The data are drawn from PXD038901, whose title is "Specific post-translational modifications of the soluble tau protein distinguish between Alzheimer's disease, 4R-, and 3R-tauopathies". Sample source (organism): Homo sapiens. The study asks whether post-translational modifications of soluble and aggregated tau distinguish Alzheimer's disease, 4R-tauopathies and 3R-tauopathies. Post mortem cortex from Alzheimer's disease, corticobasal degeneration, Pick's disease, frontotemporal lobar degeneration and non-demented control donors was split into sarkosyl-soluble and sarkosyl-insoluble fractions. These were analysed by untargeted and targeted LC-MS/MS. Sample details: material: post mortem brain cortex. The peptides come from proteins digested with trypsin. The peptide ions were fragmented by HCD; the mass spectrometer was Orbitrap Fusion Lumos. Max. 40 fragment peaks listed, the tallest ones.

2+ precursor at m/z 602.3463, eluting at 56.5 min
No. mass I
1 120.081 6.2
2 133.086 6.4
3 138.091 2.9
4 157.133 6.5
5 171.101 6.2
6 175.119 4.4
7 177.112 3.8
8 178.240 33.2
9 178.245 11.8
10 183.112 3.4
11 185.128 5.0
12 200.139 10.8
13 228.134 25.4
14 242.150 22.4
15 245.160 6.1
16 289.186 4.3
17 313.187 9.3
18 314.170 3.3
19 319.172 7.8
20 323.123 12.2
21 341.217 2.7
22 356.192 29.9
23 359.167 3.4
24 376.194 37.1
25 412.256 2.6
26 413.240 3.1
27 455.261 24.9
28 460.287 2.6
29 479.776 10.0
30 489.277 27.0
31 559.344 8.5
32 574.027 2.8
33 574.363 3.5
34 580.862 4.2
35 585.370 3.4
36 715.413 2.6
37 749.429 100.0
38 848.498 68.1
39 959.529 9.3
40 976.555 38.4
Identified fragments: 175.119 [y1 +R], 749.429 [y6], 848.498 [y7 +V], 976.555 [y9 +GA], 228.134 [b2 +LN], 356.192 [b4 +GA], 455.261 [b5 +V], 959.529 [y9-NH3], 479.776 [y9-H2O++], 200.139 [a2], 341.217 [internal GAVI], 120.081 [F immonium]
Matches:
#1 LNGAVIKGFER - 90%
Mods: none; Elemental formula: C54H90N16O15; Calculated mass: 1202.6772 Da; Error: +0.7 ppm; Matched intensity: 57%; Bonds covered: 4 of 10; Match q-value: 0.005; Residues whose order the peaks leave open: L1-N2, G3-A4, I6-E10